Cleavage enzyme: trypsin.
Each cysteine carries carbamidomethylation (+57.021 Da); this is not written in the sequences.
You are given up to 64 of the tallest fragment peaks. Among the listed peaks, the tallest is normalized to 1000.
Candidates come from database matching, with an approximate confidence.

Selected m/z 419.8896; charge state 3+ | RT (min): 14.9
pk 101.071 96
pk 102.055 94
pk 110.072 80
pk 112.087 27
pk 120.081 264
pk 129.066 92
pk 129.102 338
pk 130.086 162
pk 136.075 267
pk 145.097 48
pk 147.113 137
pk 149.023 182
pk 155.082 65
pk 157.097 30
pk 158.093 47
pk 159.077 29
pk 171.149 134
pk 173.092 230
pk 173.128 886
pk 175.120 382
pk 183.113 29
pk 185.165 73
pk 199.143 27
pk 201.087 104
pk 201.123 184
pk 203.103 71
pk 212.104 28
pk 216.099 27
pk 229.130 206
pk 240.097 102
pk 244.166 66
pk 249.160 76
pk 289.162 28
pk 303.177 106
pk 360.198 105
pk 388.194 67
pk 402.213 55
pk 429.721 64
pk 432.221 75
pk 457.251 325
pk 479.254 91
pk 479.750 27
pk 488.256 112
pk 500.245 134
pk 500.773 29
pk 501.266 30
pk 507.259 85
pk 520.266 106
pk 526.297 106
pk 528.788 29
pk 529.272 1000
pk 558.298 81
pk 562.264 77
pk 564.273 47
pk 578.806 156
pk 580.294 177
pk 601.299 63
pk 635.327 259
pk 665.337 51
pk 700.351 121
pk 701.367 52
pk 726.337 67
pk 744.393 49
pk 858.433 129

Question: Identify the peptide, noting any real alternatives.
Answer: TVVREDTPANR (secure)

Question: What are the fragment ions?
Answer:
- imm E, 102.055
- imm R-NH3, 112.087
- y1-NH3, 158.093
- internal VV-CO, 171.149
- a2, 173.128
- y1, 175.120
- b2-H2O, 183.113
- internal VV, 199.143
- b2, 201.123
- y4²⁺, 229.130
- y2, 289.162
- y3, 360.198
- y4, 457.251
- internal VRED, 500.245
- y9-H2O²⁺, 520.266
- y9²⁺, 529.272
- y5, 558.298
- y10²⁺, 578.806

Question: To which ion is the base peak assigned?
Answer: The ion observed at m/z 529.272 is y9²⁺. It represents the last 9 residues (VREDTPANR), charge 2+.

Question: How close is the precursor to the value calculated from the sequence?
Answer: With a calculated m/z of 419.8897, the error comes to -0.3 ppm.

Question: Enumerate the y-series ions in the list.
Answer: y1, y2, y3, y4, y5, y9 and y10.